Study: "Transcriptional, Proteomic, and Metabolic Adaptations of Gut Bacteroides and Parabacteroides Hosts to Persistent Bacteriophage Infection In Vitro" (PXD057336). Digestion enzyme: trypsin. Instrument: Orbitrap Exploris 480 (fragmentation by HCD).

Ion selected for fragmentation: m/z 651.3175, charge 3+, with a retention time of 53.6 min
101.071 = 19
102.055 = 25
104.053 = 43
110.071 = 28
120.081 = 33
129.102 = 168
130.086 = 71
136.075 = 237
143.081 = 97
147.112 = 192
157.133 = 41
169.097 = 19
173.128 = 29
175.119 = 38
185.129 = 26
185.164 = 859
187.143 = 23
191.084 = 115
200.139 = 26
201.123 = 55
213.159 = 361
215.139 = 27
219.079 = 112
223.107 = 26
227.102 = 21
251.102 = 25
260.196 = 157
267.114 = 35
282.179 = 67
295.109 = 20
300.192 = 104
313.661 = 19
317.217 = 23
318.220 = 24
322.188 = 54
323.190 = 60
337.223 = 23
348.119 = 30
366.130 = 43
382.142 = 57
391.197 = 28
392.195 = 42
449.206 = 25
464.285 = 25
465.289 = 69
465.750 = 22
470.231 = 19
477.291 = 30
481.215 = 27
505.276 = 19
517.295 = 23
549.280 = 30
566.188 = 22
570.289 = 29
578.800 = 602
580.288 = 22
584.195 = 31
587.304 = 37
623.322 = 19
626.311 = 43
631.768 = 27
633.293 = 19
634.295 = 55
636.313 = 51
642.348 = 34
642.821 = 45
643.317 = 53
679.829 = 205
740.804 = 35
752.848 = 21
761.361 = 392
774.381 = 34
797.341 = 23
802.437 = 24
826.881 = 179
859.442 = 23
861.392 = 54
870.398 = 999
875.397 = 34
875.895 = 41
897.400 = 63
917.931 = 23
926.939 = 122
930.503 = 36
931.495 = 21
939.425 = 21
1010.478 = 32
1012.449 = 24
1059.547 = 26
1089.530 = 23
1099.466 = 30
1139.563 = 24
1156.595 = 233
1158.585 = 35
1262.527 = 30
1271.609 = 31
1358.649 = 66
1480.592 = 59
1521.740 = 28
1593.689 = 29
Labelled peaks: y1 = 147.112; y2 = 260.196; y4 = 517.295; y6 = 802.437; y7 = 930.503; y7^2 = 465.750; y8 = 1059.547; y9 = 1156.595; y9^2 = 578.800; y10 = 1271.609; y10^2 = 636.313; y11 = 1358.649; y11^2 = 679.829; y12^2 = 761.361; y13^2 = 826.881; y14^2 = 870.398; y15^2 = 926.939; b2 = 213.159; b3 = 300.192; y1-18 = 129.102; y1-17 = 130.086; y9-17 = 1139.563; y9-17^2 = 570.289; y12-17^2 = 752.848; y14-18^2 = 861.392; y15-18^2 = 917.931; b3-18 = 282.179; b8-18 = 875.397; a2 = 185.164; int(LS-28) = 173.128; int(SM-28) = 191.084; int(LS) = 201.123; int(SM) = 219.079; int(YS-28) = 223.107; int(PE) = 227.102; int(YS) = 251.102; int(MY-28) = 267.114; int(MY) = 295.109; int(YSD-18) = 348.119; int(YSD) = 366.130; int(SMY) = 382.142; Imm-Q = 101.071; Imm-E = 102.055; Imm-M = 104.053; Imm-Y = 136.075
Sequences that fit:
1. VLSMYSDPEQREQEIK [99%]
Error: -2.6 ppm; Share of listed intensity explained: 77%; Order not shown by the fragments: R11-E12, Q13-E14